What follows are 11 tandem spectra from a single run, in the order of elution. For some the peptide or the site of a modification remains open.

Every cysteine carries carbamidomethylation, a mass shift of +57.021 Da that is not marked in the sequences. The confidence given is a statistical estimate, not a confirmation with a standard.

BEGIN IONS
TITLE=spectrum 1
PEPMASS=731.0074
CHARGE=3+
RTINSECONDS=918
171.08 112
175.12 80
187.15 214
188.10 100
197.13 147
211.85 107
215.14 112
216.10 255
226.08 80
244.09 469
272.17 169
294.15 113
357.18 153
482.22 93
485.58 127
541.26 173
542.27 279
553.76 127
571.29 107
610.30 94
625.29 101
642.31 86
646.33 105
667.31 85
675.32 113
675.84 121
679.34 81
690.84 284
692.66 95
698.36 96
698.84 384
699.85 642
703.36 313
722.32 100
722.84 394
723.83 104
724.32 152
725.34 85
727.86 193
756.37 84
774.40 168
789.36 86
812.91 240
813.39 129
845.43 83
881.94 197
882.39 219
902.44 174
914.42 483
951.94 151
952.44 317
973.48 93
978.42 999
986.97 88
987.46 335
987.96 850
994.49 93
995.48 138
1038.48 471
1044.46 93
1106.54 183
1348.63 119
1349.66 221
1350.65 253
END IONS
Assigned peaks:
- y4, 541.26
- y5 +T, 642.31
- y12^2, 723.83
- y13^2 +M, 789.36
- b2 +NT, 216.10
- b8, 882.39
- a2, 188.10
- precursor-NH3^3, 725.34
Candidates, best first:
* NTNVNAMHQVTDSHTPCHK 90%
Bond coverage: 6 of 18

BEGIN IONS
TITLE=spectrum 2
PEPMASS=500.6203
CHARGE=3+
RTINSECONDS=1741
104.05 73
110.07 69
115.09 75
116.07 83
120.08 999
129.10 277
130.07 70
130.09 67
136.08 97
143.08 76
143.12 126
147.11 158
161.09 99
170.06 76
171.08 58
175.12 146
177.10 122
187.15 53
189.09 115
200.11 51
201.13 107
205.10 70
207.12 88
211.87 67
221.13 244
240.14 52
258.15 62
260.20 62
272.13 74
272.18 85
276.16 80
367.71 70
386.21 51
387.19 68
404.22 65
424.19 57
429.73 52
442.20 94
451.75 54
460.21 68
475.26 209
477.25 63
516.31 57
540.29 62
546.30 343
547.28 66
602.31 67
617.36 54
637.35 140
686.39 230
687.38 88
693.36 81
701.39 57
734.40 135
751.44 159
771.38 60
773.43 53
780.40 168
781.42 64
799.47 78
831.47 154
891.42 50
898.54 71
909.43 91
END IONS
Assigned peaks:
- y1 +K, 147.11
- y6, 686.39
- y7 +L, 799.47
- y8 +V, 898.54
- b6, 602.31
- y1-H2O, 129.10
- y1-NH3, 130.09
Candidates, best first:
* AGVTCIVLPAENKK 90%
Bond coverage: 4 of 13

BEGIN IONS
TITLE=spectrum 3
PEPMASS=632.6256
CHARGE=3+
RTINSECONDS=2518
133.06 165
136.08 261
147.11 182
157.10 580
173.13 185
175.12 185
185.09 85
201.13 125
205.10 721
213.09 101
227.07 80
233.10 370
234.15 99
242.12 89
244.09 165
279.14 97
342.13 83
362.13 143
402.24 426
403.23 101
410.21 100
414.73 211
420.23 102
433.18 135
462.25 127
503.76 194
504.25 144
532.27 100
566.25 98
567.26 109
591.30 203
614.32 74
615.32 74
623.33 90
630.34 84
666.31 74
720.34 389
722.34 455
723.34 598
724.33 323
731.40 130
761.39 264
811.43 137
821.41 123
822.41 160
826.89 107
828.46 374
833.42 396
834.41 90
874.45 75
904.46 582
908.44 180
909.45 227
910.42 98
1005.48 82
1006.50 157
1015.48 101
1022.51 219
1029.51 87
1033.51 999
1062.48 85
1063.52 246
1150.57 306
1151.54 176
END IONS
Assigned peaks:
- y1 +K, 147.11
- y4 +PGT, 402.24
- y6 +DI, 630.34
- y7 +T, 731.40
- y8 +P, 828.46
- y8^2, 414.73
- y8-NH3, 811.43
Candidates, best first:
* SCGSSTPDEFPTDIPGTK 90%
Bond coverage: 5 of 17

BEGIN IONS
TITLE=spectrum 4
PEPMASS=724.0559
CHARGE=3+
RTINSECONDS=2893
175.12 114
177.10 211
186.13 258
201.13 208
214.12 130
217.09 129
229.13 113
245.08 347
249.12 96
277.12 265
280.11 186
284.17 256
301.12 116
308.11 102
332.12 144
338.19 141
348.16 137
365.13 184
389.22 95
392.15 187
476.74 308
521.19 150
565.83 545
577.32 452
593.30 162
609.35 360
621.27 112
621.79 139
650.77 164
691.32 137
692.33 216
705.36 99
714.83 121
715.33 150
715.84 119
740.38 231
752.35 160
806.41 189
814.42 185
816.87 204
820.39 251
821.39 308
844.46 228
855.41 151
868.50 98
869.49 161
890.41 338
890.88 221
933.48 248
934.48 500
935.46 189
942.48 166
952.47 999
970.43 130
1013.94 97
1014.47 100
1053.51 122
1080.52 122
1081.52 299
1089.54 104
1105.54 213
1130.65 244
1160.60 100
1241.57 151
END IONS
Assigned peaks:
- y7, 814.42
- y10 +STS, 1089.54
- y11 +A, 1160.60
- b2 +NV, 214.12
- y15-H2O^2, 806.41
- a2, 186.13
Candidates, best first:
* NVLVDNIELASTSSPEEKPK 60%
* something else 40%

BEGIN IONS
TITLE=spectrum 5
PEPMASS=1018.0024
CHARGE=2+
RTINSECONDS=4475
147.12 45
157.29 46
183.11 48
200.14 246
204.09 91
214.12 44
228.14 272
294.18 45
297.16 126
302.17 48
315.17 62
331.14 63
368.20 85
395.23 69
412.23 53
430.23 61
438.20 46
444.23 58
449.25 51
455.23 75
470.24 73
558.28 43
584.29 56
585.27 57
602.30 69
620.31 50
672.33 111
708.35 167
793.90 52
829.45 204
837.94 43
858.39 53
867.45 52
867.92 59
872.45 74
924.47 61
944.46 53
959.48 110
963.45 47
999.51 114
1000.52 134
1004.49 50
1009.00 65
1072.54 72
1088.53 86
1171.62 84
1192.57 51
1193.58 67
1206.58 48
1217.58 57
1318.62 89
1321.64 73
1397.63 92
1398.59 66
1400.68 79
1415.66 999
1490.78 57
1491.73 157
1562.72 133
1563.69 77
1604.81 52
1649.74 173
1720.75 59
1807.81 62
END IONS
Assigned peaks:
- y1 +K, 147.12
- y2 +F, 294.18
- y3 +T, 395.23
- y4 +Y, 558.28
- y5 +N, 672.33
- y7 +SI, 872.45
- y8 +S, 959.48
- y9 +E, 1088.53
- y10 +E, 1217.58
- y11 +T, 1318.62
- y12 +P, 1415.66
- y12^2, 708.35
- y13 +F, 1562.72
- y14 +S, 1649.74
- y16 +SA, 1807.81
- b2 +NL, 228.14
- b3 +S, 315.17
- b6 +ASF, 620.31
- y12-H2O, 1397.63
- b3-H2O, 297.16
- b4-H2O, 368.20
- b5-H2O, 455.23
- b6-H2O, 602.30
- a2, 200.14
- precursor-H2O^2, 1009.00
Candidates, best first:
* NLSASFPTEESSINYTFK 99%
Bond coverage: 15 of 17

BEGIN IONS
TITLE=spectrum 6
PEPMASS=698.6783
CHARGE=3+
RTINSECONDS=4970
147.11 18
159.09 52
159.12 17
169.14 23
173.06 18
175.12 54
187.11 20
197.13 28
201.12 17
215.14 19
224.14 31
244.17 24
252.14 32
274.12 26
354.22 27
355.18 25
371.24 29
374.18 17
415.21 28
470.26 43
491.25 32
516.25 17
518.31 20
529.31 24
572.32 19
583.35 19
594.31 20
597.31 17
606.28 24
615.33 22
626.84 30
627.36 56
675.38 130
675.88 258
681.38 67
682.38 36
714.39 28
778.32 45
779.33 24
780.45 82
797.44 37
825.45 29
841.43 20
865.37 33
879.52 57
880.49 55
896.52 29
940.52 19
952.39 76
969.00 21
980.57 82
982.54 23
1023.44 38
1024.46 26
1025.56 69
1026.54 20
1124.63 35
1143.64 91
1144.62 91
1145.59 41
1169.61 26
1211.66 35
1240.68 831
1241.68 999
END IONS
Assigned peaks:
- y1 +R, 175.12
- y4 +GCV, 491.25
- y5 +D, 606.28
- y7 +GD, 778.32
- y9 +SS, 952.39
- y10 +A, 1023.44
- b2 +VS, 187.11
- b3-H2O, 355.18
- b8-H2O, 841.43
- b11-H2O, 1124.63
- b12-H2O, 1211.66
- Imm-W, 159.09
Candidates, best first:
* VSWNITGTVLASSGDDGCVR 90%
Bond coverage: 7 of 19

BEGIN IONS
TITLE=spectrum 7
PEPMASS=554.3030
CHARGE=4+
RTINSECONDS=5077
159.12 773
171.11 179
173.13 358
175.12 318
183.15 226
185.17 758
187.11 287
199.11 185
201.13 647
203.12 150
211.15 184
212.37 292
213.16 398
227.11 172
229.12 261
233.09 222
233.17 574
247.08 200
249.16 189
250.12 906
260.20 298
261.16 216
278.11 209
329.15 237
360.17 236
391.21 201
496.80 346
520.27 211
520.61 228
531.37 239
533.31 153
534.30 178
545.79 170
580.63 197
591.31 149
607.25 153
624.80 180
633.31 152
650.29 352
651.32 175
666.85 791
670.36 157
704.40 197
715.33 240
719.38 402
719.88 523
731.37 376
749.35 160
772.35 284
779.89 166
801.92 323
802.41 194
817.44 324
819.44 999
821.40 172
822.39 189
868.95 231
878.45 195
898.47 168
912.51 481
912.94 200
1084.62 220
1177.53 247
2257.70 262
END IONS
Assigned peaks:
- y2 +IK, 260.20
- y10, 1084.62
- y13^2 +SEH, 719.38
- y15^2 +SL, 819.44
- y17^2 +SV, 912.51
- b2 +NY, 278.11
- b3 +L, 391.21
- y10-NH3^2, 534.30
- y12-H2O^2, 666.85
- b17-NH3^2, 912.94
- a2, 250.12
- y13^2 M+1, 719.88
Candidates, best first:
* NYLSVSLSEHHMATLASIIK 90%
Bond coverage: 6 of 19

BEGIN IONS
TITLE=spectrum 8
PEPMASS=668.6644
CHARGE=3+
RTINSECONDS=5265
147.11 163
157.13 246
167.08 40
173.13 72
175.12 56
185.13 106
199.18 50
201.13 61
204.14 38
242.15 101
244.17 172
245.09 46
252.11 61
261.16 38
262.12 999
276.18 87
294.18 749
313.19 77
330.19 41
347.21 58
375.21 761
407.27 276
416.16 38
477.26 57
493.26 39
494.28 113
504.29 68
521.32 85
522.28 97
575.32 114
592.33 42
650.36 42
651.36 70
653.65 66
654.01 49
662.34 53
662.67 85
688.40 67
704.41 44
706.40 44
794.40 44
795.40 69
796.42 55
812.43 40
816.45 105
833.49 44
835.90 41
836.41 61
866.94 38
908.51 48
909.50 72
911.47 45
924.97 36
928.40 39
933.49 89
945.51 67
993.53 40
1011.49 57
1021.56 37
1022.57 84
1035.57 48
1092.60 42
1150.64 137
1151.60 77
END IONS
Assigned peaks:
- y1 +R, 175.12
- y5, 575.32
- y6 +L, 688.40
- y7 +Q, 816.45
- y8 +E, 945.51
- b3 +DHY, 416.16
- precursor-H2O^3, 662.67
Candidates, best first:
* DHYPCVSSLEQLTELGR 90%
Bond coverage: 6 of 16

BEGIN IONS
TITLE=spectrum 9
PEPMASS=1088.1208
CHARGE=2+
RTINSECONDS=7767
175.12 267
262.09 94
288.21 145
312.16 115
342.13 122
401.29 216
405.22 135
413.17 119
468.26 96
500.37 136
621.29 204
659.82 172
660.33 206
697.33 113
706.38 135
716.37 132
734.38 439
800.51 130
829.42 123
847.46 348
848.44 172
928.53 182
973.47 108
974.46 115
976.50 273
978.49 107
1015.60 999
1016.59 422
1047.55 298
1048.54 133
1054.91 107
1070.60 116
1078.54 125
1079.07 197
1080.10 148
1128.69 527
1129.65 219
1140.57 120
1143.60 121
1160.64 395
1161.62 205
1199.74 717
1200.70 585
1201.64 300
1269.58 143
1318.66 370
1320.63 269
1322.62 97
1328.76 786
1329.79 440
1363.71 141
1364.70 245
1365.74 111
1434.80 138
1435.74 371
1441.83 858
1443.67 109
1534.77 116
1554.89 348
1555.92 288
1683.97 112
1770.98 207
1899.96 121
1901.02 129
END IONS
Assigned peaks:
- y1 +R, 175.12
- y2 +I, 288.21
- y3 +I, 401.29
- y4 +V, 500.37
- y7 +NSV, 800.51
- y9 +SQ, 1015.60
- y10 +I, 1128.69
- y11 +A, 1199.74
- y12 +E, 1328.76
- y13 +L, 1441.83
- y15 +EI, 1683.97
- y16 +S, 1770.98
- b3 +KFE, 405.22
- b5 +SE, 621.29
- b6 +I, 734.38
- b7 +L, 847.46
- b8 +E, 976.50
- b9 +A, 1047.55
- b10 +I, 1160.64
- b6-H2O, 716.37
- b10-NH3, 1143.60
- b15-H2O^2, 829.42
- a6, 706.38
Candidates, best first:
* KFESEILEAISQNSVVIIR 99%
Bond coverage: 13 of 18

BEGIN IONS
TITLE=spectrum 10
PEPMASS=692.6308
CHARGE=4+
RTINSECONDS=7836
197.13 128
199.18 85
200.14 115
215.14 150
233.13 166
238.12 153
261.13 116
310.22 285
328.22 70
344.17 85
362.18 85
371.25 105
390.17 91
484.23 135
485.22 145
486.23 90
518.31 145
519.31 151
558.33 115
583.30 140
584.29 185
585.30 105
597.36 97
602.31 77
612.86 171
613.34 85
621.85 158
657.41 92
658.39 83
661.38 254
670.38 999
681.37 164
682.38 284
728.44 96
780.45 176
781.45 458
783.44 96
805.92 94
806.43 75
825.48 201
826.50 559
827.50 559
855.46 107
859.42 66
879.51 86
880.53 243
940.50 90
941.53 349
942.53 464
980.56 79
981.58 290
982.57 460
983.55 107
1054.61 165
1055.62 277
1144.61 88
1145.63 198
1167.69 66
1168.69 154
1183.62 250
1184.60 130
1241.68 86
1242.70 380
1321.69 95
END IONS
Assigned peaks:
- y7, 859.42
- y14^2, 805.92
- y15^2 +V, 855.46
- b19^2, 983.55
- y10-H2O^2, 583.30
Candidates, best first:
* MAQPIVAFTVVEVAKPNIGENWPTR 60%
* something else 40%

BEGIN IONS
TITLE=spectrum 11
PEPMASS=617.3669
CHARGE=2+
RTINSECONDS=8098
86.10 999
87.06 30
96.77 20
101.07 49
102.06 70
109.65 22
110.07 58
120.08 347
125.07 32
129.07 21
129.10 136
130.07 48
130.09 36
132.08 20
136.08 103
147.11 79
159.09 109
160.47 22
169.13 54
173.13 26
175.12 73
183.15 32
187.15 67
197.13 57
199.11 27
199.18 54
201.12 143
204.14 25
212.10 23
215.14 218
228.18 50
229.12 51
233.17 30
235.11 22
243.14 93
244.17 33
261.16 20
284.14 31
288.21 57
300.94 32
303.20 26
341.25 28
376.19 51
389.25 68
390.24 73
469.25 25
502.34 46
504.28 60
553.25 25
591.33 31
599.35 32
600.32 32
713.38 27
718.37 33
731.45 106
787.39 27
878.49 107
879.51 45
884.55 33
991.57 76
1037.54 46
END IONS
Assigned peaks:
- y1 +K, 147.11
- y2 +G, 204.14
- y3 +V, 303.20
- y4 +S, 390.24
- y8, 878.49
- y9 +I, 991.57
- b2 +EI, 243.14
- y1-H2O, 129.10
- y1-NH3, 130.09
- b6-H2O, 713.38
- a1, 102.06
- a2, 215.14
- internal LS-CO, 173.13
- internal LS, 201.12
- internal IF, 261.16
- Imm-L/I, 86.10
- Imm-F, 120.08
Candidates, best first:
* EIIFDLLSVGK 99%
Bond coverage: 6 of 10

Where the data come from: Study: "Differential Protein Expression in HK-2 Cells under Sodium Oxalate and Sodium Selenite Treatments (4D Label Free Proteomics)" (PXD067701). The sample was prepared from Homo sapiens. The sample: strain: HK-2; material: cells. The protein sample was treated with trypsin for digestion. Setup: Q Exactive, HCD.